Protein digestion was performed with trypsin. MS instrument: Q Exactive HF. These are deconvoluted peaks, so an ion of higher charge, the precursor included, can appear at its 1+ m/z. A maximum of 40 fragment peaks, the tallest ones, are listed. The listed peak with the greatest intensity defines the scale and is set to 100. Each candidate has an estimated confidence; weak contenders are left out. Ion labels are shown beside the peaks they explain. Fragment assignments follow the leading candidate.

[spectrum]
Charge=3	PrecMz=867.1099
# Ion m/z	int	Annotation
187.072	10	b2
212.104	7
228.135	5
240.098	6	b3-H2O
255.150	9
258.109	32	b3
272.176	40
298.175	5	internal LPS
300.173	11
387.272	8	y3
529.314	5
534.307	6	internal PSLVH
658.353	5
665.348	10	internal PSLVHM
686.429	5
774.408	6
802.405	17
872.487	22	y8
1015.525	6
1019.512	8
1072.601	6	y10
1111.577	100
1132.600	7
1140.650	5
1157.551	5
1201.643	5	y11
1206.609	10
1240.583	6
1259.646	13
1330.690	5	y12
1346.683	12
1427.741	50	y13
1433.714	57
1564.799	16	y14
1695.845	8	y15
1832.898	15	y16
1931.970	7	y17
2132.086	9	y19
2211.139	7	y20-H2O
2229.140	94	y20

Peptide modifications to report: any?
No, none.

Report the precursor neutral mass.
A neutral mass of 2598.308 Da follows from (m/z − 1.00728) × 3.

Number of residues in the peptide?
It has 24 residues.

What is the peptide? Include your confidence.
EGALPSLVHMHPEETVGEAIDVLR
Assignment confidence: 99%

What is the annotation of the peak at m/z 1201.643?
At m/z 1201.643 the ion is y11, which denotes the last 11 residues (ETVGEAIDVLR), charge 1+.